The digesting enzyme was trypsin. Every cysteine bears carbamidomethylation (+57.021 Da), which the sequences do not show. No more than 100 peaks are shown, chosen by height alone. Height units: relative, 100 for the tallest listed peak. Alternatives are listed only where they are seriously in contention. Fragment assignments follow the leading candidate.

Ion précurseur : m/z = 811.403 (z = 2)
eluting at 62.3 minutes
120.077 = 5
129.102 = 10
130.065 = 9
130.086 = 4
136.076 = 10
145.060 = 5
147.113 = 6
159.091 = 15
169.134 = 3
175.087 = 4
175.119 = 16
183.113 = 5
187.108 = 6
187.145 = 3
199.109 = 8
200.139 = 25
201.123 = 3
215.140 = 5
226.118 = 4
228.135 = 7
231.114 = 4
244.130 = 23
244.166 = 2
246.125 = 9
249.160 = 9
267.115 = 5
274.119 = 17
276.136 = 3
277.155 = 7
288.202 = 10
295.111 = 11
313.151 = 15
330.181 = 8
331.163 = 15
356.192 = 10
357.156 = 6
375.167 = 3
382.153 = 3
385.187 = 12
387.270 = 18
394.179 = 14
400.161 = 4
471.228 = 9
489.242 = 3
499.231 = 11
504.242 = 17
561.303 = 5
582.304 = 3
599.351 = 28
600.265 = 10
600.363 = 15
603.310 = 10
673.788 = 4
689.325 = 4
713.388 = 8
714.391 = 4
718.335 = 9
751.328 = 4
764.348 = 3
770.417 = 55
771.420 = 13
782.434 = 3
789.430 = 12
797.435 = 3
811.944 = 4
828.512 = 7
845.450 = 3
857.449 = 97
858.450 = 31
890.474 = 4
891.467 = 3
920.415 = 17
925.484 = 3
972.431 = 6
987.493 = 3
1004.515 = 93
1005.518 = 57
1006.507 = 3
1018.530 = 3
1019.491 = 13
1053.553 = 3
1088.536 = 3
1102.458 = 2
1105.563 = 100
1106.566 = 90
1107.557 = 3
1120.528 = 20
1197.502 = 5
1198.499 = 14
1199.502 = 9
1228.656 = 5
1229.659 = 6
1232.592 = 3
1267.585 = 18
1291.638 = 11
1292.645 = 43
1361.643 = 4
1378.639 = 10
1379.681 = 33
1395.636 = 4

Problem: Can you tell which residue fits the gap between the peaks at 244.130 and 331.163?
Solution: A gap of 87.033 fits serine (S), residue mass 87.032.

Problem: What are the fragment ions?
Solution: y(1) +R (175.119); y(2) +I (288.202); y(3) +V (387.270); y(5) +PD (599.351); y(6) +N (713.388); y(7) +G (770.417); y(8) +S (857.449); y(9) +F (1004.515); y(10) +T (1105.563); y(11) +W (1291.638); b(2) +SG (145.060); b(3) +V (244.130); b(4) +S (331.163); y(9)-NH3 (987.493); y(10)-NH3 (1088.536); y(12)-NH3 (1361.643); b(3)-H2O (226.118); b(4)-H2O (313.151); b(5)-H2O (499.231); VS internal (187.108); SW-CO internal (246.125); SW internal (274.119); SWT-H2O internal (357.156); SWT internal (375.167); immonium W (159.091); y(6) isotope (714.391); y(7) isotope (771.420); y(8) isotope (858.450); y(9) isotope (1005.518); y(10) isotope (1106.566)

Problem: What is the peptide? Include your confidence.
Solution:
1. SGVSWTFSGNPDVIR	very strong

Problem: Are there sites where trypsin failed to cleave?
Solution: Zero.

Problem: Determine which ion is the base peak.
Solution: At m/z 1105.563 the ion is y(10), which denotes the last 10 residues (TFSGNPDVIR), charge 1+.

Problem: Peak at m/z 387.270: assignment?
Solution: Peak m/z 387.270 -> y(3): the last 3 residues (VIR), charge 1+.

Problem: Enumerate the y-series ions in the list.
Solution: y1, y2, y3, y5, y6, y7, y8, y9, y10 and y11.